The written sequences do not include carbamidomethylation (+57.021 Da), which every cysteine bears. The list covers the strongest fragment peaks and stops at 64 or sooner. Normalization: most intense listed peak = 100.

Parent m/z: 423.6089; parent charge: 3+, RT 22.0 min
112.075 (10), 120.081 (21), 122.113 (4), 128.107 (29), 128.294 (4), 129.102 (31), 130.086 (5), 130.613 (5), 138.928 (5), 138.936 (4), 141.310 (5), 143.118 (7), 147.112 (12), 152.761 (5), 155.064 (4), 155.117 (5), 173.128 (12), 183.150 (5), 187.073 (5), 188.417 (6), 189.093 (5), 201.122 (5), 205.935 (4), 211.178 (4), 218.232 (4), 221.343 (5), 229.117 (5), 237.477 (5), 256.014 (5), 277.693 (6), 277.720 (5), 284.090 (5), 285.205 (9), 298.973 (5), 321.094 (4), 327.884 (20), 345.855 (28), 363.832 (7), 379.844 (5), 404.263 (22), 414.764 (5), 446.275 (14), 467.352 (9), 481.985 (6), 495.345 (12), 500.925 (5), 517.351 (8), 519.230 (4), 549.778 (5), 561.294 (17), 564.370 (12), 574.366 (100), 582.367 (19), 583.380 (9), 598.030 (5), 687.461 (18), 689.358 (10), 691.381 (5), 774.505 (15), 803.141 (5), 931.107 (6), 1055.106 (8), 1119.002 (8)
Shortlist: {"RKPLSLGITRK": 0.99}
Elemental formula: C56H105N19O14
Species: Homo sapiens
Residues whose order the peaks leave open: R1-K2, P3-L4, T9-R10
Fragment ions: 129.10 y1-H2O, 130.09 y1-NH3, 147.11 y1, 285.21 b2, 404.26 y3, 495.35 b4, 517.35 y4, 564.37 b5-H2O, 574.37 y5, 582.37 b5, 687.46 y6

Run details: The origin of the sample is Homo sapiens. Enzyme used for proteolysis: trypsin. Method used for fragmentation: HCD.